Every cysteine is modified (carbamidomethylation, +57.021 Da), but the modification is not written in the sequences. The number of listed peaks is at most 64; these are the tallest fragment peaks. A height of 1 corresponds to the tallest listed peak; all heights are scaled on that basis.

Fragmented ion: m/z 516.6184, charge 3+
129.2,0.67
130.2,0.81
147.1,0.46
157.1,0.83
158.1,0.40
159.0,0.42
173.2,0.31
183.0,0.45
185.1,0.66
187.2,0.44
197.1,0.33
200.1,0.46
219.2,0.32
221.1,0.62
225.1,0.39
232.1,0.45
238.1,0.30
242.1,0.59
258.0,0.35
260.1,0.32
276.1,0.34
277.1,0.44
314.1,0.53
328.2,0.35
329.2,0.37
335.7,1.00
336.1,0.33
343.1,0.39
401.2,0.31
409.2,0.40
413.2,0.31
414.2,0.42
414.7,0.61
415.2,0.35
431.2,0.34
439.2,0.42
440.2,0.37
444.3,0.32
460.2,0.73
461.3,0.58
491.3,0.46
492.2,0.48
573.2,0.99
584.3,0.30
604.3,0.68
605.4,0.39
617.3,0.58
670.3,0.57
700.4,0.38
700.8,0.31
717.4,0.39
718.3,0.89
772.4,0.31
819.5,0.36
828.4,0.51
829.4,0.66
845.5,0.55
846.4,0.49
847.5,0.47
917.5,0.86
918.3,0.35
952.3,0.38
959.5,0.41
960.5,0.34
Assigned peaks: 147.1 is y1, 260.1 is y2, 617.3 is y5, 959.5 is y8, 718.3 is y12^2, 343.1 is b3, 242.1 is b2 or y2-18
Best hit: LQTFVDNINDKLK
Confidence: fairly confident
Alternatives: n/a
Explained intensity: 12%
Backbone bonds with an ion: 6 of 12
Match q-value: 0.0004
Protein: Dynamin (Tery_2546, Q111S7)
Protein positions: 690-702
Measured neutral mass: 1546.833 Da

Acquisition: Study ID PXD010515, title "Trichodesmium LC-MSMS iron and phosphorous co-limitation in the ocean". Species of origin: Trichodesmium erythraeum IMS101. Conditions of this sample: strain: IMS101. Enzyme: trypsin. Spectra from Orbitrap Fusion. Fragment m/z values are accurate only to about 0.5.